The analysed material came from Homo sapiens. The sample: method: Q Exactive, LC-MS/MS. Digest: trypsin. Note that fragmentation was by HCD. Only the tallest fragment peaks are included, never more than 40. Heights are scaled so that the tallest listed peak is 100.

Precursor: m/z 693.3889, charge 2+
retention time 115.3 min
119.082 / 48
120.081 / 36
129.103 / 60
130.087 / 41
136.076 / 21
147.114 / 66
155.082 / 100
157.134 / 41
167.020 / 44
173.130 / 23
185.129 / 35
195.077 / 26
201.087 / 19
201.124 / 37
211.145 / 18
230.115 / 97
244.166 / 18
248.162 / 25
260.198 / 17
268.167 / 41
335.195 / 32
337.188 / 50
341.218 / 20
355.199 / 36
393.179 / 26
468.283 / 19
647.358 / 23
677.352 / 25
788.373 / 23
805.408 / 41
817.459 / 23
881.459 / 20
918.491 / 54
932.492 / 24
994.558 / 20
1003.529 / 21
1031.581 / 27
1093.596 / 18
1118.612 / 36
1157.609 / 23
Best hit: PGLSLLQENVSTK
ID confidence: 99%
Formula: C60H104N16O21
Calculated mass: 1384.7562 Da
Precursor error: +5.1 ppm
Source protein: Serine/threonine-protein kinase LMTK2 (LMTK2, Q8IWU2)
Residues: 778-790
Protein's organism: Homo sapiens
Fragment ions:
ion	m/z
y1-H2O	129.103
y1-NH3	130.087
y1	147.114
b2	155.082
LS-CO internal	173.130
LS internal	201.124
y2	248.162
b3	268.167
y3	335.195
b4-H2O	337.188
b4	355.199
b5	468.283
y6	677.352
y7	805.408
y8	918.491
y9	1031.581
y10	1118.612